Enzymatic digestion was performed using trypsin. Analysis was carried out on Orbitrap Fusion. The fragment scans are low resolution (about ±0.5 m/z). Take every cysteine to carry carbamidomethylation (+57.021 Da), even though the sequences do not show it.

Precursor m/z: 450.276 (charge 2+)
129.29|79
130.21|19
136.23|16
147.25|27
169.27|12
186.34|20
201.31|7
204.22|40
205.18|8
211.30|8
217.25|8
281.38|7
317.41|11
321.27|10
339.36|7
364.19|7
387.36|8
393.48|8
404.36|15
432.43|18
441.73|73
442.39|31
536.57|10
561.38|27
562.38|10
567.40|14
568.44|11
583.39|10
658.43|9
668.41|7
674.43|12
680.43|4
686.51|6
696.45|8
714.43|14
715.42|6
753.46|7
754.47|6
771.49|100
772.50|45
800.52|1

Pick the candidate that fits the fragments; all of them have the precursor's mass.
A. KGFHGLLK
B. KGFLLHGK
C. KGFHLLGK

C fits best. Ion matches (b and y): 6 for A, 8 for B and 10 for C.

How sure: 0.99
Ions assigned: 147.25 y1 +K, 204.22 y2 +G, 317.41 y3 +L, 567.40 y5 +HL, 714.43 y6 +F, 771.49 y7 +G, 583.39 b5, 696.45 b6 +L, 753.46 b7 +G, 129.29 y1-H2O, 169.27 b2-NH3, 668.41 a6, 441.73 parent-H2O++, 715.42 y6 13C, 772.50 y7 13C